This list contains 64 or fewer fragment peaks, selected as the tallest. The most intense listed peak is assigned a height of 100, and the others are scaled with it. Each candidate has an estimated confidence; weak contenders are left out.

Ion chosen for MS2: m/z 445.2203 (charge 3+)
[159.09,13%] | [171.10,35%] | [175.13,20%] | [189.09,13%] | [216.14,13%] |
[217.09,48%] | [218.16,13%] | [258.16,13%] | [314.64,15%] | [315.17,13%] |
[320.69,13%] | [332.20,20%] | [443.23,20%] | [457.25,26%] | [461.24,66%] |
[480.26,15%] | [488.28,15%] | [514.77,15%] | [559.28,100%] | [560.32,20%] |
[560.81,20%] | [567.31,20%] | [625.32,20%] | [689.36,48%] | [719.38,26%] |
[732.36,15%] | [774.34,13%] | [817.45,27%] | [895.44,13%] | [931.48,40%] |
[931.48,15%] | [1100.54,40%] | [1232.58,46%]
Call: TDWNKEVENAK, probability 99%
Precursor error: +6.0 ppm; Bond coverage: 9 of 10; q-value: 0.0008; Order not fixed by the main ion series: A10-K11
Fragment assignments: {"559.28": "y9^2", "461.24": "y4", "217.09": "b2", "689.36": "y6", "1232.58": "y10", "1100.54": "y9-NH3", "817.45": "y7", "457.25": "y8-H2O^2", "560.32": "y5", "332.20": "y3", "443.23": "y4-H2O", "314.64": "b5-NH3^2", "931.48": "y8", "218.16": "y2", "159.09": "imm. W", "189.09": "a2", "315.17": "y3-NH3", "774.34": "b6"}

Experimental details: The study's record names Arabidopsis thaliana and Zea mays. Proteolysis: trypsin. For these measurements the instrument was TripleTOF 5600.